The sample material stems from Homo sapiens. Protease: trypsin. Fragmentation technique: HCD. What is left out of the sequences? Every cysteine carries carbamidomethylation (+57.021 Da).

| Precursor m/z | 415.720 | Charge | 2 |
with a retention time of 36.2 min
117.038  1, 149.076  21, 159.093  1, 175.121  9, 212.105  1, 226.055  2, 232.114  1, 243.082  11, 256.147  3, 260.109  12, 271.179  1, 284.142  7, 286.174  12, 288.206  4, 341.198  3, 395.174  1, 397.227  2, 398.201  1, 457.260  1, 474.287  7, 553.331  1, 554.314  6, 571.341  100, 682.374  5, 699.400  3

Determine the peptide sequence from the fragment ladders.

Precursor m/z 415.720 at 2+ works out to 829.425 Da neutral mass.

y series (read from the C-terminus; start 19.018, water plus a proton):
y1 175.121: +156.103 = R
y2 288.206: +113.085 = L/I
y3 474.287: +186.081 = W
y4 571.341: +97.054 = P
y5 699.400: +128.059 = Q
Mass difference, last y ion to MH+: 131.03 = M

The matching sequence is MQPWLR, which has a calculated mass of 829.427 Da. These steps cannot tell L from I.

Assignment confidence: 90%
Interpreted peaks:
y1 +R: 175.12
y2 +L: 288.21
y3 +W: 474.29
y4 +P: 571.34
y4^2: 286.17
y5 +Q: 699.40
b2 +MQ: 260.11
y2-NH3: 271.18
y3-NH3: 457.26
y4-H2O: 553.33
y4-NH3: 554.31
y5-NH3: 682.37
b2-NH3: 243.08
a2: 232.11
int PW-CO: 256.15
int PW: 284.14
int PWL: 397.23
imm W: 159.09